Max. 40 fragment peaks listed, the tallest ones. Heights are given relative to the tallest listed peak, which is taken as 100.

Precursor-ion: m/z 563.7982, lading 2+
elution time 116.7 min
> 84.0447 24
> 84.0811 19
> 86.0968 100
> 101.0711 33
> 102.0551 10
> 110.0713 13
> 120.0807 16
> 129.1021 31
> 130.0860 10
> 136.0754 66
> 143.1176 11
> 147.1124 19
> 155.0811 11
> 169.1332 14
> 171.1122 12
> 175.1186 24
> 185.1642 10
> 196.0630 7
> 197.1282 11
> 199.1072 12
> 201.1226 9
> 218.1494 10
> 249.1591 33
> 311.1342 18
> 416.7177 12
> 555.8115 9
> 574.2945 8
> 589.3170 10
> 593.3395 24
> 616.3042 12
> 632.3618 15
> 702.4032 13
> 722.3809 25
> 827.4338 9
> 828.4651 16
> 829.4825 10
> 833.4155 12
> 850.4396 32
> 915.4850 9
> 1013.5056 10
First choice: IYQEGYVVR
ID confidence: confident
Alternative assignments: -
Mods: none
Molecular formula: C52H79N13O15
Error: -0.0 ppm
Share of listed intensity explained: 54%
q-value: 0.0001
Protein: Titin isoform X1 (ttn.2, A0AC58GHF7)
Residues: 28837-28845
Taxon: Danio rerio
Precursor neutral mass: 1125.582 Da
Residues whose order the peaks leave open: G5-V8
Fragment assignments: y1 at 175.1186, y5 at 593.3395, y6 at 722.3809, y7 at 850.4396, y8 at 1013.5056, y7-NH3 at 833.4155, y7-H2O^2+ at 416.7177, a2 at 249.1591, E-H2O immonium at 84.0447, L/I immonium at 86.0968, Q immonium at 101.0711, E immonium at 102.0551, Y immonium at 136.0754

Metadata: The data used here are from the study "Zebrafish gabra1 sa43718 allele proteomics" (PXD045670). Source organism: Danio rerio. Proteomics of whole brain homogenates from zebrafish larvae carrying the gabra1 sa43718 nonsense allele compared with wildtype siblings. Pools of nine brains per genotype with two biological replicates were analysed to find proteins with abnormal expression after loss of gabra1 function. Experimental condition: material: whole brain homogenate. Proteins were proteolysed with trypsin. Measurements were performed with Q Exactive as the instrument.